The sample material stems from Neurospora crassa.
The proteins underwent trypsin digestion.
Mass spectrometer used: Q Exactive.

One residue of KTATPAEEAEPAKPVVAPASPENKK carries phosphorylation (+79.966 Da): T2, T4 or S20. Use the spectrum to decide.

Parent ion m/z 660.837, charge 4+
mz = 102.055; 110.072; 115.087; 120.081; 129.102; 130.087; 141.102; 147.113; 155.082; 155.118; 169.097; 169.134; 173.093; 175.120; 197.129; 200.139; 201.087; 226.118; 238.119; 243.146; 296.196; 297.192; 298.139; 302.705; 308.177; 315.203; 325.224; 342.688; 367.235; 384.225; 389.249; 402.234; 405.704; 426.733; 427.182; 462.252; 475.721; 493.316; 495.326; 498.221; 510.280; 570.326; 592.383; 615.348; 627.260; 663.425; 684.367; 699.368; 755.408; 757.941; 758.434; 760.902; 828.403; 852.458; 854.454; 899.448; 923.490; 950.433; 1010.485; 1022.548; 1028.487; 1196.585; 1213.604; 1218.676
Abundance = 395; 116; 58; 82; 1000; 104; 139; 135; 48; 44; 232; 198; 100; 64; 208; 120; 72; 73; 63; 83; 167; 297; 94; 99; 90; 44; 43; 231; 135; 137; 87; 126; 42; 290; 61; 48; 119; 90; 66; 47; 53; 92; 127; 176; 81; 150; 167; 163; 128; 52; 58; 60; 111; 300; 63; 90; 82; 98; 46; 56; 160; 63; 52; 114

With the modification on S20 there is a fit to b4 at 402.234, b7 at 699.368 and b10 at 1028.487; with it on T4 there is not. b4 at 402.234, b7 at 699.368 and b10 at 1028.487 will fit S20 but will not fit T2. The location is S20: KTATPAEEAEPAKPVVAPAS[Phospho]PENKK.

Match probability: 99%
Labelled peaks:
mz,ion
102.055,E immonium
129.102,y1-H2O
130.087,y1-NH3
141.102,internal PA-CO
147.113,y1
155.082,internal TA-H2O
169.097,internal PA
169.134,internal PV-CO
173.093,internal TA
197.129,internal PV
200.139,internal AK
201.087,internal AE
243.146,internal NK
296.196,internal PVV
297.192,internal PAK
298.139,internal PAE
308.177,y5^2
325.224,internal KPV
342.688,y6-H3PO4^2
367.235,internal PVVA
384.225,b4-H2O
389.249,y3
402.234,b4
405.704,b8-H2O^2
426.733,y8-H3PO4^2
427.182,internal PAEE
462.252,y9-H3PO4^2
475.721,y8^2
493.316,internal PAKPV
498.221,internal PAEEA
570.326,b6
592.383,internal PAKPVV
615.348,y5
627.260,internal PAEEAE
684.367,y6-H3PO4
699.368,b7
755.408,y7-H3PO4
757.941,y15-H3PO4^2
760.902,b15^2
828.403,b8
852.458,y8-H3PO4
899.448,b9
923.490,y9-H3PO4
950.433,y8
1010.485,b10-H2O
1028.487,b10
1196.585,b12
1218.676,y12-H3PO4